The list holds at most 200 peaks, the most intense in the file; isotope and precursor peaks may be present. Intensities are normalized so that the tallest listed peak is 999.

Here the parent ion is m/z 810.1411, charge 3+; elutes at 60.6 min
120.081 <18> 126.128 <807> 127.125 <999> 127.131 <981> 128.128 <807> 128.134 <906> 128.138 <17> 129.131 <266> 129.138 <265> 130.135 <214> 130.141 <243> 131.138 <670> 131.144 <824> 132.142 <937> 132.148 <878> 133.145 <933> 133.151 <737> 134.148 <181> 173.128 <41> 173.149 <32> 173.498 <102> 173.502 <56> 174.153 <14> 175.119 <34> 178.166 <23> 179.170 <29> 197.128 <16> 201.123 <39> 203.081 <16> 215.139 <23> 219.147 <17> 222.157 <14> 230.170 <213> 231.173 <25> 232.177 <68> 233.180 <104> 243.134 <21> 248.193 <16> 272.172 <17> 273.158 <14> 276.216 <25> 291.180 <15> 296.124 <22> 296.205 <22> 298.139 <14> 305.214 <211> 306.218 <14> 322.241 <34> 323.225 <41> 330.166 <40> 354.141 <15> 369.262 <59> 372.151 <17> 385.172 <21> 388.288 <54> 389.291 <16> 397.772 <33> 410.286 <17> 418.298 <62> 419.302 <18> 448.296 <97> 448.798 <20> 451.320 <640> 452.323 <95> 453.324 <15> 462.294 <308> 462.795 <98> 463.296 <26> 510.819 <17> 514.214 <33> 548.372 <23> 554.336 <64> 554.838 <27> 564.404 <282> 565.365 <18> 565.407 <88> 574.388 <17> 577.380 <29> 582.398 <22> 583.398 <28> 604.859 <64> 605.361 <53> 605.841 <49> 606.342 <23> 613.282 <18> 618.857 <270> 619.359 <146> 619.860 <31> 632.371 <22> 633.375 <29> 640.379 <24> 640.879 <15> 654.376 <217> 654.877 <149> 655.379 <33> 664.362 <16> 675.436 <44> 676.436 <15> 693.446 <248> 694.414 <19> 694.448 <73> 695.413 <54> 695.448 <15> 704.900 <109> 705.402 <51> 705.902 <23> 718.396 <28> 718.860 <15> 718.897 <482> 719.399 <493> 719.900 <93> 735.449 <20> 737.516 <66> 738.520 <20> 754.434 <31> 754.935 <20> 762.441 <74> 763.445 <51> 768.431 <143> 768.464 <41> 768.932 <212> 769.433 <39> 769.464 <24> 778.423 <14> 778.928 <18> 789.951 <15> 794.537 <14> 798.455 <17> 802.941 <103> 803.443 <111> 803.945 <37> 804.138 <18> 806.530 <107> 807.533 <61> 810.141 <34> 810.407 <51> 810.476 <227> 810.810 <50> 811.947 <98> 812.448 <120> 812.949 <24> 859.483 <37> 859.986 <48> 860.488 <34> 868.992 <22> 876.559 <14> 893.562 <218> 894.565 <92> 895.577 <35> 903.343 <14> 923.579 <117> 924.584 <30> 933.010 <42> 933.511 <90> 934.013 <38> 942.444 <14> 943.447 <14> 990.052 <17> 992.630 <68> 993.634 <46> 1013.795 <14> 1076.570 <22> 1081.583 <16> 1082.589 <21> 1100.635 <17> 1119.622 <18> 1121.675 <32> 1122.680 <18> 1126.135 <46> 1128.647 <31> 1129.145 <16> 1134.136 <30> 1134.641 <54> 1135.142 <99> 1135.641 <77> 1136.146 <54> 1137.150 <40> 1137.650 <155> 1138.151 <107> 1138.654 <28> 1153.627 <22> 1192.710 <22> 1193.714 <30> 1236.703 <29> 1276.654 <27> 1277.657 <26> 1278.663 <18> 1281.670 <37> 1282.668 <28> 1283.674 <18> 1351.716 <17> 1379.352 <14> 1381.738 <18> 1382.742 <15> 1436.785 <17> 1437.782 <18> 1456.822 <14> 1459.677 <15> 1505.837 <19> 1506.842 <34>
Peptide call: [TMTpro]-K[TMTpro]GEPGVHGAPGPMGPK[TMTpro]
Confidence in the match: low, 45%
Peak assignments:
| m/z | ion |
|---|---|
| 126.128 | reporter ion |
| 127.125 | reporter ion |
| 127.131 | reporter ion |
| 128.128 | reporter ion |
| 128.134 | reporter ion |
| 128.138 | reporter ion |
| 129.131 | reporter ion |
| 129.138 | reporter ion |
| 130.135 | reporter ion |
| 130.141 | reporter ion |
| 131.138 | reporter ion |
| 131.144 | reporter ion |
| 132.142 | reporter ion |
| 132.148 | reporter ion |
| 133.145 | reporter ion |
| 133.151 | reporter ion |
| 134.148 | reporter ion |
| 305.214 | tag ion |
| 306.218 | tag ion iso1 |
| 369.262 | b1++ |
| 397.772 | b2++ |
| 451.320 | y1 |
| 452.323 | y1 iso1 |
| 453.324 | y1 iso2 |
| 462.294 | b3++ |
| 462.795 | b3++ iso1 |
| 463.296 | b3++ iso2 |
| 510.819 | b4++ |
| 548.372 | y2 |
| 737.516 | b1 |
| 738.520 | b1 iso1 |
| 789.951 | b11-NH3++ |
| 794.537 | b2 |
| 798.455 | b11++ |
| 804.138 | prec-H2O+++ |
| 810.141 | prec+++ |
| 923.579 | b3 |
| 924.584 | b3 iso1 |

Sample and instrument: Sampled organism(s): Rattus norvegicus. Experimental condition: material: whole brain. The protease here was trypsin. Tandem mass spectra were obtained on Orbitrap Fusion by means of HCD fragmentation.